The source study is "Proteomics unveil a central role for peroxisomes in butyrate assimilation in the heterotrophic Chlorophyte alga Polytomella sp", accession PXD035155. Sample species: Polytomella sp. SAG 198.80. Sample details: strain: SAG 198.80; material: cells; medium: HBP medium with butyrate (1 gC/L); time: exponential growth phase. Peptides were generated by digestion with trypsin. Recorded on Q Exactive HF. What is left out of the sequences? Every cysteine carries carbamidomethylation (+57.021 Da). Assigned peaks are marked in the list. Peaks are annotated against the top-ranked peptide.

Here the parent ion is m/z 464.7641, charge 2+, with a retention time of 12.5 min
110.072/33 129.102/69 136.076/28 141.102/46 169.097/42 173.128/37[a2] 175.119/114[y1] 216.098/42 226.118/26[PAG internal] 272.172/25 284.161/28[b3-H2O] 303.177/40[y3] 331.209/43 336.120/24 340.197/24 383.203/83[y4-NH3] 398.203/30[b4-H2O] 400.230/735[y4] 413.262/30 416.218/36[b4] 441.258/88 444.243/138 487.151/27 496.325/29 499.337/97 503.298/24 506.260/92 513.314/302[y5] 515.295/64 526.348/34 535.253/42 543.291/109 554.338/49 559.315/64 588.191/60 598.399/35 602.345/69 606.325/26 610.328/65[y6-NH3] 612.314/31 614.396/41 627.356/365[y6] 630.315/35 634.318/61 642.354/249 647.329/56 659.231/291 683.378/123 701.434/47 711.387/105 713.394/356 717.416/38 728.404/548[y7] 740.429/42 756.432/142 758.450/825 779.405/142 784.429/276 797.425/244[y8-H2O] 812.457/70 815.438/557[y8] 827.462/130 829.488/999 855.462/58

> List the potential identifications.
{"LSTNLPAGR": "firm, 99%"}

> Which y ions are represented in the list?
y1, y3, y4, y5, y6, y7 and y8.

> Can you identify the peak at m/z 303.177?
The m/z 303.177 peak is y3, meaning the last 3 residues (AGR), charge 1+.